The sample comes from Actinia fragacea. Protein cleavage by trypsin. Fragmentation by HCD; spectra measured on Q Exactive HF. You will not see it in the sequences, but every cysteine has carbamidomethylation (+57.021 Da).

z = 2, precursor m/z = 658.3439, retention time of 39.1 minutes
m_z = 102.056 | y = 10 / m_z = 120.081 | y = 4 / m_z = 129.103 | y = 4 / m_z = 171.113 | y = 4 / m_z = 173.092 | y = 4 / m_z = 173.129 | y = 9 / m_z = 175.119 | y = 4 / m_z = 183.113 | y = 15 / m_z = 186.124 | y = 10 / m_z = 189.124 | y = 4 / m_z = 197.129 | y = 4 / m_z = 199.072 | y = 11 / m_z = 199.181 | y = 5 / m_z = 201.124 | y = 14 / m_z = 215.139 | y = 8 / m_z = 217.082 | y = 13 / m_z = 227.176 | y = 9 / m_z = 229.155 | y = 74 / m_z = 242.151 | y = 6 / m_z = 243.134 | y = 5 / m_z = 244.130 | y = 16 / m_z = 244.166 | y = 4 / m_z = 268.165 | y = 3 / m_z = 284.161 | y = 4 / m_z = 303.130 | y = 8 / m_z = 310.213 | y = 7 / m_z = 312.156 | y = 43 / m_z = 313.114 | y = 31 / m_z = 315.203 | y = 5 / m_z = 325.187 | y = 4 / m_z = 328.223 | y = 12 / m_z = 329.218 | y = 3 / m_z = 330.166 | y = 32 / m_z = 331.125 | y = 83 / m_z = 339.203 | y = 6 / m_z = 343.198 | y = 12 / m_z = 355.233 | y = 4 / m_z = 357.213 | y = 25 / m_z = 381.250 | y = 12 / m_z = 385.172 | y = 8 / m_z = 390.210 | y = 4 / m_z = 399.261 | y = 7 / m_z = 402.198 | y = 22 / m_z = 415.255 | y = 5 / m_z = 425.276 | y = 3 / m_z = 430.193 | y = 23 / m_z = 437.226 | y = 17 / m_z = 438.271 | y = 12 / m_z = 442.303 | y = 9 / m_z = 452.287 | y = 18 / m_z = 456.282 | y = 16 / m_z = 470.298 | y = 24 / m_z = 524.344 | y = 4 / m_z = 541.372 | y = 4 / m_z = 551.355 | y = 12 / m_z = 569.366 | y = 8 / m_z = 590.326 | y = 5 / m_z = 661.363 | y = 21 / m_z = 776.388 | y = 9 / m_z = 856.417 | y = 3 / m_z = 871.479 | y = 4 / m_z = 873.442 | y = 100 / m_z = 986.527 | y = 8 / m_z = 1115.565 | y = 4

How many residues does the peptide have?
Peptide length = 12 residues.

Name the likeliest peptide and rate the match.
LSELPDASITNR
Est. probability: 0.90

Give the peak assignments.
175.119: y(1); 390.210: y(3); 590.326: y(5); 661.363: y(6); 776.388: y(7); 873.442: y(8); 437.226: y(8)++; 986.527: y(9); 1115.565: y(10); 201.124: b(2); 330.166: b(3); 856.417: y(8)-NH3; 183.113: b(2)-H2O; 312.156: b(3)-H2O; 173.129: a(2); 102.056: imm. E